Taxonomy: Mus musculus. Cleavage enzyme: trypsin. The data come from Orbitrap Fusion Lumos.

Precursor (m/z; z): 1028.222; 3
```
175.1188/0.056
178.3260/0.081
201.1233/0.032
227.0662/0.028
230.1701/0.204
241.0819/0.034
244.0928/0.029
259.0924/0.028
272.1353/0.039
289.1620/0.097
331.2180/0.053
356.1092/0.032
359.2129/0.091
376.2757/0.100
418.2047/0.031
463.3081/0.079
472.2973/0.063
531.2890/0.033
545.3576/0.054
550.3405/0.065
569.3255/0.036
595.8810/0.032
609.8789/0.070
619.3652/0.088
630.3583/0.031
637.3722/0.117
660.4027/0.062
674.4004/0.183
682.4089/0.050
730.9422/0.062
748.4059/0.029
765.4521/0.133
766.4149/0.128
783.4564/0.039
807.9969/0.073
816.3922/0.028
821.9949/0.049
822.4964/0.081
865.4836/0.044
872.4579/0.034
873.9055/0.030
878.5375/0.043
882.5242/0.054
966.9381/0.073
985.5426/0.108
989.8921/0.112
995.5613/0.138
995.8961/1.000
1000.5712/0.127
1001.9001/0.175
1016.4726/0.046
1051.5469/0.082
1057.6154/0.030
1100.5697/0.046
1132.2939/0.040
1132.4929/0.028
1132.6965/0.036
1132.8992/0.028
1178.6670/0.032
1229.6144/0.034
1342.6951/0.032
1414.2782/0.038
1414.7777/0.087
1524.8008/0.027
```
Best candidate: [TMT6plex]-ELFLK[TMT6plex]EEIS[Phospho]LLEDLNQVIENR - secure
Modified residues: a TMT 6/10/11-plex tag on the N-terminus, a TMT 6/10/11-plex tag on K5 and phosphorylation on S9; Calculated mass: 3081.6405 Da; Explained intensity: 40%; Source protein: Sarcalumenin (Srl, Q7TQ48); Neutral mass: 3081.644 Da
Ion assignments:
```
175.1188/0.056 <y1>
178.3260/0.081 <?>
201.1233/0.032 <?>
227.0662/0.028 <?>
230.1701/0.204 <cleaved tag>
241.0819/0.034 <?>
244.0928/0.029 <?>
259.0924/0.028 <?>
272.1353/0.039 <y2-NH3>
289.1620/0.097 <y2>
331.2180/0.053 <a1>
356.1092/0.032 <?>
359.2129/0.091 <b1>
376.2757/0.100 <?>
418.2047/0.031 <y3>
463.3081/0.079 <?>
472.2973/0.063 <b2>
531.2890/0.033 <y4>
545.3576/0.054 <b5++>
550.3405/0.065 <?>
569.3255/0.036 <?>
595.8810/0.032 <?>
609.8789/0.070 <b6++>
619.3652/0.088 <b3>
630.3583/0.031 <y5>
637.3722/0.117 <?>
660.4027/0.062 <?>
674.4004/0.183 <b7++>
682.4089/0.050 <?>
730.9422/0.062 <b8++>
748.4059/0.029 <?>
765.4521/0.133 <b9-H3PO4++>
766.4149/0.128 <?>
783.4564/0.039 <?>
807.9969/0.073 <?>
816.3922/0.028 <?>
821.9949/0.049 <b10-H3PO4++>
822.4964/0.081 <b10-H3PO4++ 13C>
865.4836/0.044 <?>
872.4579/0.034 <y7>
873.9055/0.030 <?>
878.5375/0.043 <b11-H3PO4++>
882.5242/0.054 <?>
966.9381/0.073 <?>
985.5426/0.108 <y8>
989.8921/0.112 <?>
995.5613/0.138 <precursor-H3PO4+++>
995.8961/1.000 <?>
1000.5712/0.127 <b13-H3PO4++>
1001.9001/0.175 <?>
1016.4726/0.046 <?>
1051.5469/0.082 <?>
1057.6154/0.030 <?>
1100.5697/0.046 <y9>
1132.2939/0.040 <?>
1132.4929/0.028 <?>
1132.6965/0.036 <?>
1132.8992/0.028 <?>
1178.6670/0.032 <?>
1229.6144/0.034 <y10>
1342.6951/0.032 <y11>
1414.2782/0.038 <?>
1414.7777/0.087 <?>
1524.8008/0.027 <y13-H3PO4>
```